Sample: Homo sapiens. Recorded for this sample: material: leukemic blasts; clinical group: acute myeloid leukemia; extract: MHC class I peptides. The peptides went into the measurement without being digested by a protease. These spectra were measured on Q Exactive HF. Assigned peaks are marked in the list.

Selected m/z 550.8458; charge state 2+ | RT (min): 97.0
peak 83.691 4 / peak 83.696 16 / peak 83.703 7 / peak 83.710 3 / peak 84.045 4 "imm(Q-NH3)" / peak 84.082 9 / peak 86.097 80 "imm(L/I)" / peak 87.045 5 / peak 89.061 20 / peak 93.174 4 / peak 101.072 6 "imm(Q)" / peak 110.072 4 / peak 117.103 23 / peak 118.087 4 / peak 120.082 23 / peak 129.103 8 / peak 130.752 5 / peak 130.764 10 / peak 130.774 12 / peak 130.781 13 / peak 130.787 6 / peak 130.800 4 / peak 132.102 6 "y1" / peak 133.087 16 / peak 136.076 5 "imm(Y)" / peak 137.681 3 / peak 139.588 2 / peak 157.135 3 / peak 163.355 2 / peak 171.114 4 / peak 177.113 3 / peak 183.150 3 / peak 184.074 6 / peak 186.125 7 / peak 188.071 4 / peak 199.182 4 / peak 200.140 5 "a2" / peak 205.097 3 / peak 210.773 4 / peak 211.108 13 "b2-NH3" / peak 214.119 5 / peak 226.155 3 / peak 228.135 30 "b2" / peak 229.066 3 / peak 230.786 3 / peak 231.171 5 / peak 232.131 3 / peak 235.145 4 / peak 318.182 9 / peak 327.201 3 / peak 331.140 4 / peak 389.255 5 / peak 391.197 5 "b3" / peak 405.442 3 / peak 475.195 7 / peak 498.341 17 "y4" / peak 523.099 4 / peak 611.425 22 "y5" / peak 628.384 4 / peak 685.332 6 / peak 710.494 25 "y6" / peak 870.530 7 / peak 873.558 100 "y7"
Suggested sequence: VQYVLPRLL
How sure: 99%
Calculated mass: 1099.6754 Da
Precursor mass error: +1.5 ppm
Bonds covered: 5 of 8
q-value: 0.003
Source protein: Son of sevenless homolog 1 (SOS1, Q07889)
Residues: 335-343
Organism: Homo sapiens
Observed mass: 1099.677 Da
Order not fixed by the main ion series: V1-Q2, P6-L8